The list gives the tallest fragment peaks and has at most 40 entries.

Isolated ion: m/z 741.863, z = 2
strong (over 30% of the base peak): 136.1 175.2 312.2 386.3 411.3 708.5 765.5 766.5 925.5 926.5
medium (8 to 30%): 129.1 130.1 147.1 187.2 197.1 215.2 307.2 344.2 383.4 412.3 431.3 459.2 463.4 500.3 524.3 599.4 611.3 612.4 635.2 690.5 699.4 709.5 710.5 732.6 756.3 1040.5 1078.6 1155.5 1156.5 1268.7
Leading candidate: LTLDDPNDVNPNR [0.99]
PTMs: none
Elemental formula: C61H99N19O24
Explained intensity: 41%
Bonds covered: 8 of 12
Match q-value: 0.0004
Observed mass: 1481.711 Da
Residues whose order the peaks leave open: L1-T2, P6-D8, P11-N12
Fragment assignments: y1 at 175.2, a2 at 187.2, b2-H2O at 197.1, b2 at 215.2, y3 at 386.3, y8^2 at 463.4, y4 at 500.3, y5 at 599.4, y8 at 925.5, y8+i at 926.5, y9 at 1040.5, y10 at 1155.5, y10+i at 1156.5, y11 at 1268.7

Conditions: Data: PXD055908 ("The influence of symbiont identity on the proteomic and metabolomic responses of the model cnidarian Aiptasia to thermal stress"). Origin (species): Exaiptasia diaphana. Conditions of this sample: material: host tissue fraction (symbionts removed). Digestion: trypsin. Measured on Orbitrap Fusion Lumos (HCD). Fragment tolerance: 0.5 m/z.